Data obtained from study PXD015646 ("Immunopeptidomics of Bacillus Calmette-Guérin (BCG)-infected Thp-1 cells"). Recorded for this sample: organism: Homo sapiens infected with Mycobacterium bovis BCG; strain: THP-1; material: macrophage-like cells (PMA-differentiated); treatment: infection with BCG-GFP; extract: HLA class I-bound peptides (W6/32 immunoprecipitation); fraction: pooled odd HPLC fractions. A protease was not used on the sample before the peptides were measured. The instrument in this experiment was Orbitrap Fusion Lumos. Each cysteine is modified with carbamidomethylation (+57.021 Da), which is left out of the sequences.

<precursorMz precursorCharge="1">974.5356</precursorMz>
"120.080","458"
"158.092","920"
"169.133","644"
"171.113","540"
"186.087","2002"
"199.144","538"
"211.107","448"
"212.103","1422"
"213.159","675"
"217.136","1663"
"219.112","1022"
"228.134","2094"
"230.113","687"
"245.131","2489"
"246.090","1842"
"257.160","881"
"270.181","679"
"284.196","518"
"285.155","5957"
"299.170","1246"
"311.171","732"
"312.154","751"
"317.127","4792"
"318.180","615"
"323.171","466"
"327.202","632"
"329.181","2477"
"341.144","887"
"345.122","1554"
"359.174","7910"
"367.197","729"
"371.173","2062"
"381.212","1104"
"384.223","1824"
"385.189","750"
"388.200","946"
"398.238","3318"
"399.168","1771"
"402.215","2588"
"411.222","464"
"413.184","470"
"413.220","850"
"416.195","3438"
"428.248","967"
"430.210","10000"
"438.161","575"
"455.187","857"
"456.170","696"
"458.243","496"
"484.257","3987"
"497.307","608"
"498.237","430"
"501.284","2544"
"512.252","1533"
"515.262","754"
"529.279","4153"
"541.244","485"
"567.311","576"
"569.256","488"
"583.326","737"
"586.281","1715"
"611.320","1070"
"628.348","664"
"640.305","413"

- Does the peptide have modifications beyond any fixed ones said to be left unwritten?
  No reportable modification.

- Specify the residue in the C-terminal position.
  V, that is, valine.

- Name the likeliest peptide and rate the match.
  LMNAVVQTV
Estimated confidence: confident, 98%

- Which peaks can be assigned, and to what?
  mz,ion
217.136,a2
245.131,b2
270.181,internal AVV
285.155,internal NAV
317.127,internal MNA
327.202,internal VVQ
329.181,y3-H2O
359.174,b3
384.223,internal NAVV
398.238,internal AVVQ
402.215,a4
413.184,b4-NH3
416.195,internal MNAV
428.248,y4-H2O
430.210,b4
501.284,a5
512.252,b5-NH3
529.279,b5
611.320,b6-NH3
628.348,b6

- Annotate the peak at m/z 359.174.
  m/z 359.174 = b3; the first 3 residues (LMN), charge 1+.

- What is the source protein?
  Catenin alpha-1 (CTNNA1, P35221, Homo sapiens), residues 825 to 833 (other genes whose proteins hold it: 1).

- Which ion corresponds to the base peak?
  m/z 430.210 is labelled b4, which refers to the first 4 residues (LMNA), charge 1+.

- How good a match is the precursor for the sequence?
  The expected m/z is 974.5339, making the error +1.7 ppm.